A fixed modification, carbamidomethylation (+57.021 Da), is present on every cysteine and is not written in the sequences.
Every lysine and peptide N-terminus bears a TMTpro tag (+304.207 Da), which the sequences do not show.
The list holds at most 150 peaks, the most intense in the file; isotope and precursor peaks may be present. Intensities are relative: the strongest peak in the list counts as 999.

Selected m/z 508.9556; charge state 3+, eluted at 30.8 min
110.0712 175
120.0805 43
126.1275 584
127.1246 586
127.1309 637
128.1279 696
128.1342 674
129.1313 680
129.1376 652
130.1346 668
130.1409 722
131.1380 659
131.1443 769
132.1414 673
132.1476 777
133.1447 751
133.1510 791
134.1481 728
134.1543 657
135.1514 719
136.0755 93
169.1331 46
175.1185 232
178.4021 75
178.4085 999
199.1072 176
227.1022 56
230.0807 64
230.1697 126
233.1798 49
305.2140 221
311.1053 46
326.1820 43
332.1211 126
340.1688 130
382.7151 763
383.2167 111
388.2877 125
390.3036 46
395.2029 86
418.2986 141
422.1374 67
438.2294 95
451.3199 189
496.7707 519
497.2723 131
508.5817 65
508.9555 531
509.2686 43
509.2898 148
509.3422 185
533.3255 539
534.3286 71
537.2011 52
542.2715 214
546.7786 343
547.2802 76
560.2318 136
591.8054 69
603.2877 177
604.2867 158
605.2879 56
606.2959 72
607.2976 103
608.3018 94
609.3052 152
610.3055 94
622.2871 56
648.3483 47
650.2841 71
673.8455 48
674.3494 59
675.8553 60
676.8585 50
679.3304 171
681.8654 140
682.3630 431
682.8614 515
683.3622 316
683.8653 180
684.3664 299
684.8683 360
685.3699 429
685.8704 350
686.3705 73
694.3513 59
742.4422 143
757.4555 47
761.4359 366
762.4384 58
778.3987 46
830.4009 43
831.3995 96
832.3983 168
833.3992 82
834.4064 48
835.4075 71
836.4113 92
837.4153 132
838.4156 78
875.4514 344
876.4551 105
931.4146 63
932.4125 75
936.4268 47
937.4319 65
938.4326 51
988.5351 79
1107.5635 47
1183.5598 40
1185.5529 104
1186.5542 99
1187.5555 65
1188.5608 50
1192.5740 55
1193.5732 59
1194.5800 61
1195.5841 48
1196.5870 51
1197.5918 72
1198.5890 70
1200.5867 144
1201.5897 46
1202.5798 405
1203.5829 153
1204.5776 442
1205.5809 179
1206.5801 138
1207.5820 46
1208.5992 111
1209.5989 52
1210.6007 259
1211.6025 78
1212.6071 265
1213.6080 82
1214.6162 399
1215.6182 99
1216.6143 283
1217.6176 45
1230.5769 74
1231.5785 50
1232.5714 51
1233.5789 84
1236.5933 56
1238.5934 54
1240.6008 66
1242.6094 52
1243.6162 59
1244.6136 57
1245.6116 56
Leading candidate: no confident match
Precursor neutral mass: 1523.845 Da

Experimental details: The analysed material came from Homo sapiens. Protease: trypsin. Precursors were fragmented using HCD; instrument: Orbitrap Fusion Lumos.